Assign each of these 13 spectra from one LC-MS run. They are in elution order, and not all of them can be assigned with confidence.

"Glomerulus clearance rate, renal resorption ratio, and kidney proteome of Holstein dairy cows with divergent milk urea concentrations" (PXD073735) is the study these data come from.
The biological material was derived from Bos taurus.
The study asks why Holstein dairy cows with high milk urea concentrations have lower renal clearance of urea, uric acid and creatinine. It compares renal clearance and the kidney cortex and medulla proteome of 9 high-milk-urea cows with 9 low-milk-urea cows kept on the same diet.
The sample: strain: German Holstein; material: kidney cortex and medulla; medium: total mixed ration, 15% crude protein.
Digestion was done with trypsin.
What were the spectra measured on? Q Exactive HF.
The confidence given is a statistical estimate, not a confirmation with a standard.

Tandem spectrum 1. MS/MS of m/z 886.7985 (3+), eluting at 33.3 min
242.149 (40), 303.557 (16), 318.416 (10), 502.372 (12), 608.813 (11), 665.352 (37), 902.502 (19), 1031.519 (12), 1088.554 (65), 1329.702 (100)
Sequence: AGTTWIQEIVDLIQNGGDVKQSQR at M+2 - 0.60; else none of these - 0.40
Peak assignments:
int. IQ: 242.149
y11 2+: 608.813
y12 2+: 665.352
y10: 1088.554
y12: 1329.702

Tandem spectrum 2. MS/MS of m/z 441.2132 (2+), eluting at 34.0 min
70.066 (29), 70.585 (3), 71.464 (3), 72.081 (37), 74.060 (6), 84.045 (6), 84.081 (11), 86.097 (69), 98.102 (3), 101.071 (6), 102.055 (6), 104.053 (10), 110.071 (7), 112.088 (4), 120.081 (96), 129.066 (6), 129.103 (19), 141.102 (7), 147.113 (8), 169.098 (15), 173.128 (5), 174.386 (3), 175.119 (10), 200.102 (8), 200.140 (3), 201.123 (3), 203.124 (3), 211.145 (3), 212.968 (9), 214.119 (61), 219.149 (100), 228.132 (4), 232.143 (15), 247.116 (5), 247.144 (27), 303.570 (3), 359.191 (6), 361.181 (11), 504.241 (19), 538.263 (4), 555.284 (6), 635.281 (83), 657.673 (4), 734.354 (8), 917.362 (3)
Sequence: FVME[Methyl]EGR - 0.85; else none of these - 0.15
Elemental formula: C38H60N10O12S; Explained intensity: 57%; Bond coverage: 6 of 6; Stretches of unproven order: none
Peak assignments:
imm V: 72.081
imm E-H2O: 84.045
imm E: 102.055
imm M: 104.053
imm R-NH3: 112.088
imm F: 120.081
y1: 175.119
a2: 219.149
y2: 232.143
b2: 247.144
y3: 361.181
y4: 504.241
y5: 635.281
y6: 734.354

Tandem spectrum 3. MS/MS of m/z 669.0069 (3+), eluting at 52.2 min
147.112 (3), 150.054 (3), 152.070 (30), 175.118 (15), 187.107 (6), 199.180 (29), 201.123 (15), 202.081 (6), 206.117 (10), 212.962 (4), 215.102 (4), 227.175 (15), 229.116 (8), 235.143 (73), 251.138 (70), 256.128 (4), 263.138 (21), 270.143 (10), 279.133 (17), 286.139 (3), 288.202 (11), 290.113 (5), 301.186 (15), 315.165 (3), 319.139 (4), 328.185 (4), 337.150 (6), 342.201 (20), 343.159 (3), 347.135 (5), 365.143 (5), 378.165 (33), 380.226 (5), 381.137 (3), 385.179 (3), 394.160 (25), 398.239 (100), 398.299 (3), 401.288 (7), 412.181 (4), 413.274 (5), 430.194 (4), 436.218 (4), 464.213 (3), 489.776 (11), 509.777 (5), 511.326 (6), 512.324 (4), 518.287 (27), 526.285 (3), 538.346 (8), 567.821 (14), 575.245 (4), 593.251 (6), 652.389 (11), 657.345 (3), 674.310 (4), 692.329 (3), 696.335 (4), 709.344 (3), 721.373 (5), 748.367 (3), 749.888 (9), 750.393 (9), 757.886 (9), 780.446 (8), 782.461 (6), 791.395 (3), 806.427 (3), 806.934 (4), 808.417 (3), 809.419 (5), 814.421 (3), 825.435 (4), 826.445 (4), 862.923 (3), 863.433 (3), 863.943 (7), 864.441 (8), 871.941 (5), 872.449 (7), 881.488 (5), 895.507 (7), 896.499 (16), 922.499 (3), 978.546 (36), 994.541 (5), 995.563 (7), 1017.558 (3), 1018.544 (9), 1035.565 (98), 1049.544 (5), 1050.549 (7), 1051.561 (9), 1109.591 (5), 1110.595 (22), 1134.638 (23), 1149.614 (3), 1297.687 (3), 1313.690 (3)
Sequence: no confident match

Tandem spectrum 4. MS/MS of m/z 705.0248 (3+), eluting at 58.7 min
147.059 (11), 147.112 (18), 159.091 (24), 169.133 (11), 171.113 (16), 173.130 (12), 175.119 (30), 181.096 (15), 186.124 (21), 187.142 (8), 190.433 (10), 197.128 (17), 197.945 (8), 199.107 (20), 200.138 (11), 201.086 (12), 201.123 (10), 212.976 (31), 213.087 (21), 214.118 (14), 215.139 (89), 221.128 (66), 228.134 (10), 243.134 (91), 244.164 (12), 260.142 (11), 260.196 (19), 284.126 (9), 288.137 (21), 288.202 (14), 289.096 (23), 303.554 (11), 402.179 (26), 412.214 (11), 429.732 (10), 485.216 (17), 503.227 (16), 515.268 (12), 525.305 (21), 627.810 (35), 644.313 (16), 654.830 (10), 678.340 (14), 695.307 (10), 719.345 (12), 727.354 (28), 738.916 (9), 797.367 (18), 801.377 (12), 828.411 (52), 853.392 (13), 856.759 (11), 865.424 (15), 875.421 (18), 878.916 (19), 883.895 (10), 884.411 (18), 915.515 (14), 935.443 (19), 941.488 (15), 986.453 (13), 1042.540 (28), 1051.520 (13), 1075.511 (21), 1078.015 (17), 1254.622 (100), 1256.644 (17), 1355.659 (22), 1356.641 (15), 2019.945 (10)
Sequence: LEIC[Propionamide]NLTPDTLTSDSYKK at M+1 - 0.99
Elemental formula: C91H150N22O33S; Explained intensity: 41%; Bond coverage: 11 of 17; From protein: Calpain-2 catalytic subunit (CAPN2, Q27971); Location: 338-355; Stretches of unproven order: L1-E2, C4-N5, P8-D9, S13-D14, S15-K17
Peak assignments:
y1: 147.112
a2: 215.139
b2: 243.134
int. IC[Propionamide]N: 402.179
int. C[Propionamide]NLT: 503.227
y4: 525.305
y11 2+: 627.810
b5: 644.313
y12 2+: 678.340
y6: 727.354
y7: 828.411
y15 2+: 878.916
y8: 941.488
y9: 1042.540
y11: 1254.622
y12: 1355.659

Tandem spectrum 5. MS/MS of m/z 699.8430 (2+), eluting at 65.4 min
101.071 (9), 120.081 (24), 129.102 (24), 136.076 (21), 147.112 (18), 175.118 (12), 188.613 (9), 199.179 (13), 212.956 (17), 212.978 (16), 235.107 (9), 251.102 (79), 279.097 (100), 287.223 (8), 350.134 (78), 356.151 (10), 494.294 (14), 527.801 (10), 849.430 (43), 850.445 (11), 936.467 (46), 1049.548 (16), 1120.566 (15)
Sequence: DYALSPE[Methyl]DYALK - 0.80; else DYALSPED[Methyl]YALK - 0.10
The fragments leave the site open.
From protein: Cathepsin D (CTSD, P80209); Location: 324-335
Peak assignments for the leading candidate:
y1-H2O: 129.102
imm Y: 136.076
y1: 147.112
int. YA: 235.107
a2: 251.102
b2: 279.097
b3: 350.134
y4: 494.294
y7: 849.430
y8: 936.467
y9: 1049.548

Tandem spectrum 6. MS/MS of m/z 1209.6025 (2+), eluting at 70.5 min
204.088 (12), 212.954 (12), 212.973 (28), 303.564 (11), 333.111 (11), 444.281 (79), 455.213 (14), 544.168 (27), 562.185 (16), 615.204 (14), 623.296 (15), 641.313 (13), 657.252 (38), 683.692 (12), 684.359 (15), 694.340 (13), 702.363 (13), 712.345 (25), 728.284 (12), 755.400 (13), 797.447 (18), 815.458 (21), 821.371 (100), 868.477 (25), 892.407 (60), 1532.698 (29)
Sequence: AIVTTDTLAPEVESVAPEC[Trioxidation]PSLK - 0.40; else none of these - 0.60
Peak assignments:
y4: 444.281
int. PEVE: 455.213
int. PEVESV: 641.313
b7-H2O: 684.359
b7: 702.363
b8-H2O: 797.447
b8: 815.458
y7: 821.371
b9-H2O: 868.477
y8: 892.407
y14: 1532.698

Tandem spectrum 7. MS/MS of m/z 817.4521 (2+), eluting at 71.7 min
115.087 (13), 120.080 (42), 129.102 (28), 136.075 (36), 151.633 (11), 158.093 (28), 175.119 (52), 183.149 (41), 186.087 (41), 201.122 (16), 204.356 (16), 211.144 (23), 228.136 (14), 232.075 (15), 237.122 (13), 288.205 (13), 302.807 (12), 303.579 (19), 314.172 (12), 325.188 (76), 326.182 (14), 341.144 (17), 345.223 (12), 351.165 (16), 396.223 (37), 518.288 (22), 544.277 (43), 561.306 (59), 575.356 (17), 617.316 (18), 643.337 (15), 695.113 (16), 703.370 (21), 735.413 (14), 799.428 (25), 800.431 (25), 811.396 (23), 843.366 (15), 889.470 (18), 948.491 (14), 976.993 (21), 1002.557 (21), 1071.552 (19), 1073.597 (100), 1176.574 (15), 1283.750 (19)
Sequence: KLAYVAAGDLAPINAF - 0.90
Elemental formula: C77H120N18O21; Explained intensity: 43%; Bond coverage: 6 of 15; From protein: Ubiquitin-like modifier-activating enzyme 1 (UBA1, A3KMV5); Location: 385-400; Termini: one end was not made by the enzyme; Stretches of unproven order: K1-V5, A6-D9, P12-I13, A15-F16
Peak assignments:
imm F: 120.080
imm Y: 136.075
y2: 237.122
int. PIN: 325.188
y3: 351.165
int. APIN: 396.223
y5-NH3: 544.277
y5: 561.306
b5: 575.356
b9: 889.470
b10: 1002.557
b11: 1073.597
b13: 1283.750

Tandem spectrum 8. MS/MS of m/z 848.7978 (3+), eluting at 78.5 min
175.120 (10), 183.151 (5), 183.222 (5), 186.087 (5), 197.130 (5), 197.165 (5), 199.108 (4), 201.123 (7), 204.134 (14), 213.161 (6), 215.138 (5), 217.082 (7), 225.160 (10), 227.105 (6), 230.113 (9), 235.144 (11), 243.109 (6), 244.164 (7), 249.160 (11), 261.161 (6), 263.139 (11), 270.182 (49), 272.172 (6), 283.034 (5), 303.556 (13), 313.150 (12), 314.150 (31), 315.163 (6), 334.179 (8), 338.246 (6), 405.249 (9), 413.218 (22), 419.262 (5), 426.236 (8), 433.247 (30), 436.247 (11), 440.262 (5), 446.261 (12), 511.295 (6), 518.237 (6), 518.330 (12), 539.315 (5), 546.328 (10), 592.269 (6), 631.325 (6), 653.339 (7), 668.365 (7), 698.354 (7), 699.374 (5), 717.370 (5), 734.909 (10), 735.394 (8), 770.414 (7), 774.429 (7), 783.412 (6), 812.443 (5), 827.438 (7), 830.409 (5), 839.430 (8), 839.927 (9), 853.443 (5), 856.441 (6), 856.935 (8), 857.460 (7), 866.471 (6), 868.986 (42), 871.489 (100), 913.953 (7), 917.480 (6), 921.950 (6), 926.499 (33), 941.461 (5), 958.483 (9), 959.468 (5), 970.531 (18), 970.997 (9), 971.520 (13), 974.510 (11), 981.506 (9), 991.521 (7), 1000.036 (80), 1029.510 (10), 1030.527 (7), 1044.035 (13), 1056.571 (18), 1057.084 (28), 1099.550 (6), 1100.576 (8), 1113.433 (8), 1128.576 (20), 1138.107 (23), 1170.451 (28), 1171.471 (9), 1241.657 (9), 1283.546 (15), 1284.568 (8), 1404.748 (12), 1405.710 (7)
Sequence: GIVYIFN[Deamidated]GRPTGLNAVPSQILEGK - 0.90
Elemental formula: C116H186N30O34; Explained intensity: 42%; Bond coverage: 9 of 23; Stretches of unproven order: G1-V3, G8-V16, S18-I20, L21-E22, G23-K24
Peak assignments:
y2: 204.134
b3: 270.182
int. PSQ: 313.150
y3-H2O: 315.163
a4: 405.249
int. PSQI: 426.236
b4: 433.247
y8 2+: 436.247
y4: 446.261
a5: 518.330
int. PSQIL: 539.315
b5: 546.328
int. PSQILE: 668.365
y7: 774.429
y17 2+: 868.986
y8: 871.489
y18 2+: 926.499
y19-NH3 2+: 991.521
y19 2+: 1000.036
y20 2+: 1056.571
y21 2+: 1138.107

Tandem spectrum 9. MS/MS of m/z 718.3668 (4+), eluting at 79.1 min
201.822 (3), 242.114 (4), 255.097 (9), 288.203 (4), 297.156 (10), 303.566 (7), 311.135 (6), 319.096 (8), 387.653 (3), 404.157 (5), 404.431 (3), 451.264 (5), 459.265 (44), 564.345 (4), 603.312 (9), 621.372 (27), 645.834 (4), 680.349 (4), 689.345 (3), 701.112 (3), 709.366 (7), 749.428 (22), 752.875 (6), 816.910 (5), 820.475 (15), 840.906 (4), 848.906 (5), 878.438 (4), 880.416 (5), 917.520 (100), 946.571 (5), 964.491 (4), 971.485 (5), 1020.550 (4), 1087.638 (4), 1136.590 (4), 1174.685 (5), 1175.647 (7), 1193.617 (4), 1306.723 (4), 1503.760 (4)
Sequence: GMEPGSSPLTTHVLDTASGLPAQGLYLR at M+2 - 0.90
Elemental formula: C125H202N34O41S; Explained intensity: 62%; Bond coverage: 8 of 27; From protein: 5-hydroxyisourate hydrolase (URAH, A0A3Q1MKT2); Location: 169-196; Stretches of unproven order: G1-S18, G19-L20, L27-R28
Peak assignments:
int. PGS: 242.114
y2: 288.203
int. PAQ: 297.156
y3: 451.264
y8 2+: 459.265
y4: 564.345
y5: 621.372
y6: 749.428
y7: 820.475
y8: 917.520
y10: 1087.638

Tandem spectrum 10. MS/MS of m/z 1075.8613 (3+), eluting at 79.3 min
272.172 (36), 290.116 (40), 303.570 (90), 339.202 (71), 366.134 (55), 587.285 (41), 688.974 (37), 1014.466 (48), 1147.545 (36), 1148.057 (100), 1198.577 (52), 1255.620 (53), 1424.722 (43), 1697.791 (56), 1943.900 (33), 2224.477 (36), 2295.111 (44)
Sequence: YPAPVTSLKPRSDGTWDVETPHGSMRANR - 0.25; else none of these - 0.75
Peak assignments:
y11: 1255.620
b26-H2O 2+: 1424.722

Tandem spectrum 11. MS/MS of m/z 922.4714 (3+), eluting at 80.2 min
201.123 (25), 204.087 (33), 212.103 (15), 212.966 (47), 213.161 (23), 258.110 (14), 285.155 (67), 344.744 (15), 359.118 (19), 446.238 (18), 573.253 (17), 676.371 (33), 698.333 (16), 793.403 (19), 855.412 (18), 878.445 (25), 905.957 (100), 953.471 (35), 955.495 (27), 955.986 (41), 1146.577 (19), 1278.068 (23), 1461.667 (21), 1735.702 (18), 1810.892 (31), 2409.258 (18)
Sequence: NGIVDENIVPEGYDFVFRPISANAK at M+1 - 0.60; else none of these - 0.40
Peak assignments:
y2-NH3: 201.123
b3: 285.155
int. DEN: 359.118
b8: 855.412
y16 2+: 905.957
y17 2+: 955.495
y16: 1810.892

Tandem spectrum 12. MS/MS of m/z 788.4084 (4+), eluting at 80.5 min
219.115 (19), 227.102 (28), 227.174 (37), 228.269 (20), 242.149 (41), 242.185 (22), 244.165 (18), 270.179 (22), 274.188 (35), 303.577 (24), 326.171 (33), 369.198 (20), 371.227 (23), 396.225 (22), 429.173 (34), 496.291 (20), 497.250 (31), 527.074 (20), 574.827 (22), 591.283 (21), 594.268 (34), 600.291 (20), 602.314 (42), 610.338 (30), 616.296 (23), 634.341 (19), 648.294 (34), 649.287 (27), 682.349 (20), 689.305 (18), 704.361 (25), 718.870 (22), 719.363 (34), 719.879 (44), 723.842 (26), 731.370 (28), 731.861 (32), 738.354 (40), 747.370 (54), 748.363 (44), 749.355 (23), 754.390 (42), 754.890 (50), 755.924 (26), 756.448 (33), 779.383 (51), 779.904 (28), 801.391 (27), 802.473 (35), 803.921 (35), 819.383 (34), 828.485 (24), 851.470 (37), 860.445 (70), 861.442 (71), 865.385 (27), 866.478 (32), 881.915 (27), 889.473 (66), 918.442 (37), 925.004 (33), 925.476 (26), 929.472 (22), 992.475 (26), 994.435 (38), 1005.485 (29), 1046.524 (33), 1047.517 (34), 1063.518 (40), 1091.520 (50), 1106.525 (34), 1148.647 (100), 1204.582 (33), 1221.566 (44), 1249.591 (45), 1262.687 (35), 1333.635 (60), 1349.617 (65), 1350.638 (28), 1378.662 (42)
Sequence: LVNSVAGC[Propionamide]ADDALAGLVAC[Propionamide]NPSLQLLQGHR at M+3 - 0.90
Elemental formula: C133H223N41O43S2; Explained intensity: 16%; Bond coverage: 9 of 29; From protein: Triokinase/FMN cyclase (TKFC, Q58DK4); Location: 6-35; Stretches of unproven order: L1-L16, P21-L23, Q24-L25, G28-R30
Peak assignments:
y3: 369.198
b4-H2O: 396.225
y4: 497.250
y10 2+: 574.827
y5: 610.338
y12 2+: 718.870
y13 2+: 754.390
y13 2+ isotope: 754.890
y14 2+: 803.921
y7: 851.470
y10: 1148.647
y11: 1262.687

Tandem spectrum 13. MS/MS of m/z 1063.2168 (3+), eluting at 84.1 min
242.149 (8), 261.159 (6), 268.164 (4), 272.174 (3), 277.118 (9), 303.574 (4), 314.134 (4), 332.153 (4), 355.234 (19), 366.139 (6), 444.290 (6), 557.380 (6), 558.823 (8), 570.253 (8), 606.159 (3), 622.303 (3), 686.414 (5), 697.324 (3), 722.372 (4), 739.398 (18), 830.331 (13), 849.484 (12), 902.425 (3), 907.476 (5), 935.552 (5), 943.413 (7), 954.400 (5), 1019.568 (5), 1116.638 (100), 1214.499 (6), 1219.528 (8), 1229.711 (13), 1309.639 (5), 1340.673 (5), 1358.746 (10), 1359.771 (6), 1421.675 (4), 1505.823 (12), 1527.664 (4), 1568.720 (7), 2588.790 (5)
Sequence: QLLPESAPAGSQEMELFELPAVYEIGIVR at M+1 - 0.98
Elemental formula: C144H228N34O45S; Explained intensity: 73%; Bond coverage: 14 of 28; From protein: Polyamine-transporting ATPase 13A3 (ATP13A3, E1BG26); Location: 596-624; Stretches of unproven order: Q1-L2, P4-A7, P8-A9, G10-E15, A21-V22, G26-R29
Peak assignments:
b2: 242.149
int. LF: 261.159
int. PAV: 268.164
int. FE: 277.118
int. PES: 314.134
b3: 355.234
y4: 444.290
y5: 557.380
y10 2+: 558.823
int. PAGSQE: 570.253
y6: 686.414
b7-NH3: 722.372
b7: 739.398
y7: 849.484
b9: 907.476
y9: 1019.568
y10: 1116.638
y11: 1229.711
y12: 1358.746
b14-H2O: 1421.675
y13: 1505.823
b15: 1568.720